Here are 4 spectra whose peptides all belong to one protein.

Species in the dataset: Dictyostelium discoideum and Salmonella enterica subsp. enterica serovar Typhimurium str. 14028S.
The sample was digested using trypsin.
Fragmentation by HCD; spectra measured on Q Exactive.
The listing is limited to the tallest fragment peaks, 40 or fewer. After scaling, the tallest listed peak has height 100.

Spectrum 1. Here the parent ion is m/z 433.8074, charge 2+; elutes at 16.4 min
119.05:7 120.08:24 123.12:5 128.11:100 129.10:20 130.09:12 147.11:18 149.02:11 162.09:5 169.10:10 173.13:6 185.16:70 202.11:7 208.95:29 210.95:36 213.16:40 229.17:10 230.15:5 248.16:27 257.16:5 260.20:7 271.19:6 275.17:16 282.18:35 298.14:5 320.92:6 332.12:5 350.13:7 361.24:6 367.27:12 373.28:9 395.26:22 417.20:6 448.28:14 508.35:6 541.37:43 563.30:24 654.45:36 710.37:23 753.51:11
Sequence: IVLPALLK
Estimated probability: 0.98
Assigned peaks: 129.10 is y(1)-H2O, 130.09 is y(1)-NH3, 147.11 is y(1), 185.16 is a(2), 213.16 is b(2), 260.20 is y(2), 271.19 is y(5)^2, 282.18 is internal LPA, 373.28 is y(3), 395.26 is internal LPAL, 541.37 is y(5), 654.45 is y(6), 753.51 is y(7)

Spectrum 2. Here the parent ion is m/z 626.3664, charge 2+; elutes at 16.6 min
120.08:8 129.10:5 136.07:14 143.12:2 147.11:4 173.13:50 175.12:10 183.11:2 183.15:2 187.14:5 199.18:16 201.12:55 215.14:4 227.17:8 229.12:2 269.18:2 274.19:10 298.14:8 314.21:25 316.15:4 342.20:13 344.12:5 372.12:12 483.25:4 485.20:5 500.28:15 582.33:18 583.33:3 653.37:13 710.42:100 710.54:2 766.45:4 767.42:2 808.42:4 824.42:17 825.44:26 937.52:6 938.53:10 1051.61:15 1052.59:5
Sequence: TVLLDPIPEVR
Estimated probability: 0.99
Assigned peaks: 173.13 is a(2), 175.12 is y(1), 183.11 is b(2)-H2O, 199.18 is internal LL-CO, 201.12 is b(2), 227.17 is internal LL, 229.12 is internal LD, 274.19 is y(2), 314.21 is b(3), 342.20 is internal LLD, 483.25 is y(4)-NH3, 500.28 is y(4), 710.42 is y(6), 808.42 is y(7)-NH3, 825.44 is y(7), 938.53 is y(8), 1051.61 is y(9)

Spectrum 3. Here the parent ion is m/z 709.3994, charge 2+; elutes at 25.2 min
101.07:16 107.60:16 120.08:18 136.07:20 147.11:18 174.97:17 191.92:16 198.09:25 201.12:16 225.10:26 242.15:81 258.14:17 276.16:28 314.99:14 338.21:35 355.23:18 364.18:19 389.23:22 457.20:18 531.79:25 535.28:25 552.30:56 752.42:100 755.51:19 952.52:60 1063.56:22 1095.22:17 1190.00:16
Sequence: (pyro)-QILQSISIYLEK
Estimated probability: 0.99
Assigned peaks: 101.07 is immonium Q, 136.07 is immonium Y, 147.11 is y(1), 201.12 is internal SI, 242.15 is internal LQ, 258.14 is y(2)-H2O, 276.16 is y(2), 338.21 is b(3), 355.23 is internal ILQ, 364.18 is internal SIY, 389.23 is y(3), 531.79 is y(9)-H2O^2, 535.28 is b(5)-H2O, 552.30 is y(4), 752.42 is y(6), 952.52 is y(8), 1063.56 is y(9)-NH3

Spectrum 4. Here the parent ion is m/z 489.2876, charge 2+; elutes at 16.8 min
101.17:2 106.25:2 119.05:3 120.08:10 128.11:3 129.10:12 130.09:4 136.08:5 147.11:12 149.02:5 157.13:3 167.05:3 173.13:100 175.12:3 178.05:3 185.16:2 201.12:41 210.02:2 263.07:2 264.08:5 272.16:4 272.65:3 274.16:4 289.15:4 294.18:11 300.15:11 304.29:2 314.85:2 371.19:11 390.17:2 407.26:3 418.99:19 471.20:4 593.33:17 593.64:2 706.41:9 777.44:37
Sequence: SLALGEIFK
Estimated probability: 0.99
Assigned peaks: 120.08 is immonium F, 129.10 is y(1)-H2O, 130.09 is y(1)-NH3, 147.11 is y(1), 173.13 is a(2), 201.12 is b(2), 272.16 is b(3), 294.18 is y(2), 300.15 is internal LGE, 371.19 is internal ALGE, 407.26 is y(3), 593.33 is y(5), 706.41 is y(6), 777.44 is y(7)

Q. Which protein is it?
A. eIF-2-alpha kinase activator GCN1 (gcn1, Q54WR2, Dictyostelium discoideum).